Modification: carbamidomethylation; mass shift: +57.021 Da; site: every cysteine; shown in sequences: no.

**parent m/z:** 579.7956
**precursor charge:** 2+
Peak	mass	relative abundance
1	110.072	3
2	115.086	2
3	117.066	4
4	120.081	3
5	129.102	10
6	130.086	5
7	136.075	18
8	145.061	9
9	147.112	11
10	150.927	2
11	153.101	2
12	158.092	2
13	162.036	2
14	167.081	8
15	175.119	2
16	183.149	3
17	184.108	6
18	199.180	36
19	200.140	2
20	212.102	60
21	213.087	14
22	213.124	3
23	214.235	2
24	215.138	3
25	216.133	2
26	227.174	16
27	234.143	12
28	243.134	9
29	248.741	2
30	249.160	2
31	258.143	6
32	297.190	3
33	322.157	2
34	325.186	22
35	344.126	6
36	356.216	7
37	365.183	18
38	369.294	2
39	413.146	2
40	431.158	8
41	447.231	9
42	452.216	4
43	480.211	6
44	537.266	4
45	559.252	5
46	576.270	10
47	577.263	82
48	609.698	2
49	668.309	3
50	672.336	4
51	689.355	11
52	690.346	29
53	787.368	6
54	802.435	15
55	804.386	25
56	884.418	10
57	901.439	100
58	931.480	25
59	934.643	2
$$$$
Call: SGLPNLPDMSK - 0.99
Monoisotopic mass: 1157.5751 Da | Mass error: +1.4 ppm | Bonds covered: 9 of 10 | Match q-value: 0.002 | Precursor neutral mass: 1157.577 Da
Labelled peaks:
901.439  y8
577.263  y5
212.102  PN internal
690.346  y6
804.386  y7
325.186  LPN internal
365.183  y3
213.087  PD internal
234.143  y2
147.112  y1
129.102  y1-18
884.418  y8-17
145.061  b2
431.158  PDMS internal
258.143  b3
480.211  y4
184.108  PN-28 internal
787.368  y7-17
344.126  PDM internal
130.086  y1-17
559.252  y5-18
537.266  PNLPD internal
672.336  y6-18
117.066  a2
452.216  b5-17
668.309  PNLPDM internal
216.133  y2-18

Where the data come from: The enzyme used for digestion was trypsin. Mass spectrometer used: Q Exactive. Charge deconvolution was applied to those fragments whose charge was readable.